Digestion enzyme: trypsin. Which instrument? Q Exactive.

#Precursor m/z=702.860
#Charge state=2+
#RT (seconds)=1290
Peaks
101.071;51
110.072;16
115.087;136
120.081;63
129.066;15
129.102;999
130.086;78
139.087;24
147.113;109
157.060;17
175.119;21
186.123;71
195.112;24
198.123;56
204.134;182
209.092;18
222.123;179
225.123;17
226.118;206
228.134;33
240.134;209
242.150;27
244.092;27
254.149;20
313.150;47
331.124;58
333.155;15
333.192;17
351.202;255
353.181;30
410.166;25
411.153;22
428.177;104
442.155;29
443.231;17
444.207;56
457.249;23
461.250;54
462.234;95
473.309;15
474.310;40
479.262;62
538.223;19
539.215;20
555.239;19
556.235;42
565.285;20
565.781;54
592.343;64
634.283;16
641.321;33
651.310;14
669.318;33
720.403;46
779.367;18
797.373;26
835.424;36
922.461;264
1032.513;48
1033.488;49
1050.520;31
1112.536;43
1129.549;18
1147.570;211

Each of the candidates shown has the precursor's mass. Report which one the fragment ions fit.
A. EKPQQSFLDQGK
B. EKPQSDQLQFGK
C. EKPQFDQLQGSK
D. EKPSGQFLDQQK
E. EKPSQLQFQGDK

B, sequence EKPQSDQLQFGK.

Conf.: 99%
Ions assigned: 101.07 -> imm Q, 120.08 -> imm F, 129.10 -> y1-H2O, 130.09 -> y1-NH3, 147.11 -> y1, 186.12 -> y2-H2O, 198.12 -> internal-PQ-CO, 204.13 -> y2, 226.12 -> internal-PQ, 240.13 -> b2-H2O, 242.15 -> internal-QL, 244.09 -> internal-DQ, 313.15 -> internal-PQS, 331.12 -> internal-QSD, 333.16 -> internal-QFG, 333.19 -> y3-H2O, 351.20 -> y3, 428.18 -> internal-PQSD, 444.21 -> internal-SDQL, 461.25 -> y4-H2O, 462.23 -> y4-NH3, 479.26 -> y4, 556.24 -> internal-PQSDQ, 565.29 -> y10-H2O^2, 565.78 -> y10-NH3^2, 592.34 -> y5, 669.32 -> internal-PQSDQL, 720.40 -> y6, 835.42 -> y7, 922.46 -> y8, 1032.51 -> y9-H2O, 1033.49 -> y9-NH3, 1050.52 -> y9, 1147.57 -> y10